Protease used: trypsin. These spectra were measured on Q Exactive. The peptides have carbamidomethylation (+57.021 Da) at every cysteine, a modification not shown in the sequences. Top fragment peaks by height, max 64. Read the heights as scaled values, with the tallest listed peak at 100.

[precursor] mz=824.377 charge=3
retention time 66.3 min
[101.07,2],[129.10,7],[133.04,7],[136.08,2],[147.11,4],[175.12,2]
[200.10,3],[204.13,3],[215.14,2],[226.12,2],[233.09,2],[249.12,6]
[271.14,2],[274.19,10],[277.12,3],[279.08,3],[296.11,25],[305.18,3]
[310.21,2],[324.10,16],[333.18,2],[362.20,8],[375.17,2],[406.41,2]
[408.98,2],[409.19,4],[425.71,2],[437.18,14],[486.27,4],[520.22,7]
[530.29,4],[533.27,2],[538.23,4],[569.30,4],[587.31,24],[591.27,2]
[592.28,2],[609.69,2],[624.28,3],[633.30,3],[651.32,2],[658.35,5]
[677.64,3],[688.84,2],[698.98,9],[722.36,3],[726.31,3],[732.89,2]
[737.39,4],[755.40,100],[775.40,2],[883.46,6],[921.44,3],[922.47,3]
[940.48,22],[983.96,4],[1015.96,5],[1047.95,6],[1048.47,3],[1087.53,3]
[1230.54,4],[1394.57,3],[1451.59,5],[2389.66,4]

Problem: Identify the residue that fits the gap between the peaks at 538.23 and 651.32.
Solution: The separation is 113.09, consistent with leucine or isoleucine (L/I) at residue mass 113.08.

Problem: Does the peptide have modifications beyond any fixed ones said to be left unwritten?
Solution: Yes. Present: oxidation on M11 and oxidation on M13.

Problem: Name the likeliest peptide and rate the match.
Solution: CYITLAQAVGM[+15.9949]CM[+15.9949]GGAPAGPAGTGK (confidence 0.99)

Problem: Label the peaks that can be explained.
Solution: 147.11 y1+, 204.13 y2+, 305.18 y3+, 362.20 y4+, 530.29 y6+, 587.31 y7+, 658.35 y8+, 755.40 y9+, 883.46 y11+, 940.48 y12+, 1087.53 y13+, 624.28 y14++, 1394.57 y15+, 1451.59 y16+, 726.31 y16++, 324.10 b2+, 437.18 b3+, 538.23 b4+, 651.32 b5+, 722.36 b6+, 921.44 b8+, 129.10 y1-H2O+, 569.30 y7-H2O+, 737.39 y9-H2O+, 922.47 y12-H2O+, 1230.54 y14-NH3+, 592.28 y14-CH4SO++, 520.22 b4-H2O+, 633.30 b5-H2O+, 133.04 a1+, 296.11 a2+, 409.19 a3+, 200.10 int AQ, 215.14 int IT, 226.12 int GAP, 271.14 int AQA, 375.17 int AVGM[+15.9949], 101.07 Q immonium, 136.08 Y immonium

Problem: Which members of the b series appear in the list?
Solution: b2, b3, b4, b5, b6 and b8.

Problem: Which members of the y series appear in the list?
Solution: y1, y2, y3, y4, y6, y7, y8, y9, y11, y12, y13, y14, y15 and y16.

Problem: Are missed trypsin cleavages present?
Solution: It has none.

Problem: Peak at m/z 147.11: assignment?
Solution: mz=147.11; ion=y1+; description=the last residue (K), charge 1+